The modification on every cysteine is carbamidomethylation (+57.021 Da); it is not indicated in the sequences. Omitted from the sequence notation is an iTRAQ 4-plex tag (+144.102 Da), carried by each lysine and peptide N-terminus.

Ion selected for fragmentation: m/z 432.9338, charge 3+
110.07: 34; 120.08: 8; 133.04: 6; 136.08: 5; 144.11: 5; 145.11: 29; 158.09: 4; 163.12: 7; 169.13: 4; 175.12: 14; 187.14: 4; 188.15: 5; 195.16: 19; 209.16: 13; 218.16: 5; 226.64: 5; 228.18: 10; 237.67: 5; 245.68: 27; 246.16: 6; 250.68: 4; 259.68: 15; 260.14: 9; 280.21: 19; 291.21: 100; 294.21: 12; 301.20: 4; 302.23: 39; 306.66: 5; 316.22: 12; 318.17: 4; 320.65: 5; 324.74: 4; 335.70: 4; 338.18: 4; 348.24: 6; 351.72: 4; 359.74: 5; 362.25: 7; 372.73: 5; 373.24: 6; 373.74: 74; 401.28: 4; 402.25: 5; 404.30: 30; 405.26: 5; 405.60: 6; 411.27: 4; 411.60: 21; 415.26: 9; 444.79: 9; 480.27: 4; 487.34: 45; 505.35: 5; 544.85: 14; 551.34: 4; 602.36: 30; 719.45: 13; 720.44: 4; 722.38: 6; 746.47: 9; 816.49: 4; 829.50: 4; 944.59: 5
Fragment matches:
291.21: y1
373.74: b4^2+
487.34: y3-CH4SO
404.30: y2
602.36: y4-CH4SO
145.11: whole tag
411.60: prec-CH4SO^3+
259.68: b2^2+
209.16: b1^2+
316.22: b3^2+
746.47: b4
829.50: b5-CH4SO
250.68: b2-H2O^2+
816.49: y6-CH4SO
551.34: y3
ID: KTLDM(+15.99)IK
Estimated probability: 0.99
Close rivals: none
PTMs: oxidation on M5; Formula: C49[13C]9H105N12[15N]3O15S; Calculated monoisotopic mass: 1295.7848 Da; Explained intensity: 49%; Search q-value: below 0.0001; Protein match: Endoplasmin (Hsp90b1, P08113); Location: 467-473; Protein's organism: Mus musculus

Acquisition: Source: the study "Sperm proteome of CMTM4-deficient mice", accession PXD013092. The biological source of the sample is Mus musculus. Sample details: material: sperm; itraq mix: Cmtm4 knockout and wild type. The proteins had been digested by trypsin. Data acquired on Q Exactive.